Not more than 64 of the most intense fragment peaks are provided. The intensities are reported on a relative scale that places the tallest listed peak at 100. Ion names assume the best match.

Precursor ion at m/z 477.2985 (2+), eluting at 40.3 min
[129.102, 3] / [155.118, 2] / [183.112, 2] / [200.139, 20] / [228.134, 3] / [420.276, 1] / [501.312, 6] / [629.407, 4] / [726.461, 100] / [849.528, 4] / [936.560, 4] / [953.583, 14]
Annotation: 200.139 [a2], 228.134 [b2], 420.276 [y8^2], 501.312 [y5], 629.407 [y6], 726.461 [y7], 953.583 [precursor]
Ranking:
1. NLPKARAAL - 99%
PTMs: none; Precursor error: +0.7 ppm; Intensity explained: 92%; Backbone bonds with an ion: 4 of 8; Precursor neutral mass: 952.582 Da

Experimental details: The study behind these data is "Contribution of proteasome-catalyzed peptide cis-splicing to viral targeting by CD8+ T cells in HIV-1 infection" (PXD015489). The specimen is from Homo sapiens. Conditions of this sample: strain: CD4.221 HLA-C*03:03 transfectant; material: B cell line cells; treatment: HIV-1 NL4-3 infection; extract: HLA class I-bound peptides (W6/32 immunoprecipitation). The spectra come from peptides that were not subjected to protease digestion. The peptides were measured on Orbitrap Fusion Lumos.